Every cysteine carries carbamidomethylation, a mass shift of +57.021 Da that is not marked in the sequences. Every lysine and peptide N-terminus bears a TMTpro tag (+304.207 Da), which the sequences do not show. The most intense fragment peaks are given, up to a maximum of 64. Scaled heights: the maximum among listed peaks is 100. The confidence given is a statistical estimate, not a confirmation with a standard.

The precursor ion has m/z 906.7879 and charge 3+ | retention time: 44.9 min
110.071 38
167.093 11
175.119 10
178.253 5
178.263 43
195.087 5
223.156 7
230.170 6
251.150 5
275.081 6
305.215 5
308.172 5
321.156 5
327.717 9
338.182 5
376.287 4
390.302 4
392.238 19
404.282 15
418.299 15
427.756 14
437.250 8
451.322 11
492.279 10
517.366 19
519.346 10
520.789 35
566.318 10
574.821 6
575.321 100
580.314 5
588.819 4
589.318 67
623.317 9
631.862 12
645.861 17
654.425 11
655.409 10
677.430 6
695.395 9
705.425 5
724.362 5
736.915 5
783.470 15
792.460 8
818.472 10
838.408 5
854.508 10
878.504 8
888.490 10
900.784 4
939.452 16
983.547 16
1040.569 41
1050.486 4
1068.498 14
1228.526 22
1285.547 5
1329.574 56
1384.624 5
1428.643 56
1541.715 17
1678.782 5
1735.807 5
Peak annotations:
y1+ +R 175.119
y2+ +Y 338.182
y3+ +V 437.250
y5+ +GE 623.317
y6+ +T 724.362
y7+ +N 838.408
y8+ +T 939.452
y9+ +E 1068.498
y10+ +C 1228.526
y11+ +T 1329.574
y12+ +V 1428.643
y13+ +I 1541.715
y14+ +H 1678.782
y15+ +G 1735.807
b1+ +V 404.282
b2+ +L 517.366
b3+ +H 654.425
b3++ 327.717
b4+ +E 783.470
b4++ 392.238
b5+ +A 854.508
b5++ 427.756
b6+ +E 983.547
b6++ 492.279
b7+ +G 1040.569
b7++ 520.789
b8++ +H 589.318
b9++ +I 645.861
b10++ +V 695.395
y2-NH3+ 321.156
y9-H2O+ 1050.486
b8-H2O++ 580.314
b11-H2O++ 736.915
a1+ 376.287
precursor-H2O+++ 900.784
internal GH-CO 167.093
internal GH 195.087
internal LH-CO 223.156
internal LH 251.150
internal GHI 308.172
immonium H 110.071
cleaved tag 305.215
Possible peptides:
#1 VLHEAEGHIVTCETNTGEVYR (prob. 0.99)
Mods: only the fixed ones
Mass error: +0.6 ppm
Intensity explained: 68%
Backbone bonds with an ion: 19 of 20
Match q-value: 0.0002
Protein: Small nuclear ribonucleoprotein Sm D3 (Snrpd3, P62320)
Protein positions: 9-29
Taxon: Mus musculus
Observed mass: 2717.342 Da
Order not fixed by the main ion series: G17-E18

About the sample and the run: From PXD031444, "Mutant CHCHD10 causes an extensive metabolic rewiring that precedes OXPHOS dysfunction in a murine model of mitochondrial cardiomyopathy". The sample was taken from Mus musculus. Peptides were generated by digestion with trypsin. Mass spectrometer Orbitrap Fusion Lumos, fragmentation HCD.